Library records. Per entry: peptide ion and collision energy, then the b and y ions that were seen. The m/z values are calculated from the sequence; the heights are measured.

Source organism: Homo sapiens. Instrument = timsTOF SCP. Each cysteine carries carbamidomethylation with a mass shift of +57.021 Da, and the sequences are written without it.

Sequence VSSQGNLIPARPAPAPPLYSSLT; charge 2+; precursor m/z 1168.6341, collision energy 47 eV
402.198	694	b(4)
570.277	520	y(5)
573.263	801	b(6)
683.361	528	y(6)
686.347	413	b(7)
799.431	900	b(8)
877.467	339	y(8)
896.484	719	b(9)
967.521	578	b(10)
1045.556	999	y(10)
1123.622	388	b(11)
1291.712	495	b(13)
1459.802	462	b(15)
1537.837	545	y(15)

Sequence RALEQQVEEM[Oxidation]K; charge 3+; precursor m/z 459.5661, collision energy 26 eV
228.146	195	b(2)
294.148	154	y(2)
299.669	278	b(5)^2+
341.230	999	b(3)
413.233	170	b(7)^2+
423.191	175	y(3)
470.272	230	b(4)
552.233	276	y(4)
598.331	291	b(5)
651.302	95	y(5)
726.389	131	b(6)
779.360	152	y(6)
825.458	87	b(7)

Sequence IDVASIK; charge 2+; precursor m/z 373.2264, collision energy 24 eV
229.118	261	b(2)
260.197	402	y(2)
347.229	456	y(3)
418.266	339	y(4)
517.334	885	y(5)
632.361	999	y(6)

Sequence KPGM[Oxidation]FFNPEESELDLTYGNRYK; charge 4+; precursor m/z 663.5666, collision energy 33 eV
466.277	715	y(3)
532.747	627	b(9)^2+
565.285	999	y(9)^2+
577.280	613	b(5)
580.320	649	y(4)
621.828	962	y(10)^2+
637.342	445	y(5)
724.349	539	b(6)
729.865	773	y(12)^2+
794.386	802	y(13)^2+
800.405	365	y(6)
838.392	583	b(7)
858.907	707	y(14)^2+
901.453	387	y(7)
907.434	992	y(15)^2+
1014.537	204	y(8)

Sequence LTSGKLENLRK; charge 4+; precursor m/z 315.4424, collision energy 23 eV
303.214	999	y(2)
365.211	890	b(7)^2+
416.298	955	y(3)
450.785	649	y(7)^2+
479.296	970	y(8)^2+
530.341	656	y(4)
659.383	729	y(5)
772.468	707	y(6)

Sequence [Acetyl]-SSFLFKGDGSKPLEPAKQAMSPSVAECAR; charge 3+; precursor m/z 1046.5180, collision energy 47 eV
606.266	794	y(5)
624.303	999	b(5)
717.845	425	y(13)^2+
752.398	765	b(6)
753.364	999	y(14)^2+
768.391	609	b(14)^2+
809.419	241	b(7)
852.436	645	b(16)^2+
866.411	567	y(16)^2+
916.483	142	b(17)^2+
922.953	730	y(17)^2+
980.512	411	b(18)^2+
1107.554	907	y(21)^2+
1173.594	475	b(22)^2+

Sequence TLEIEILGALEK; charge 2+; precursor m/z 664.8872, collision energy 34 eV
344.182	805	b(3)
389.239	620	y(3)
517.298	897	y(5)
586.308	805	b(5)
630.382	389	y(6)
699.392	916	b(6)
743.466	102	y(7)
872.509	620	y(8)
940.535	537	b(9)
985.593	999	y(9)
1114.635	83	y(10)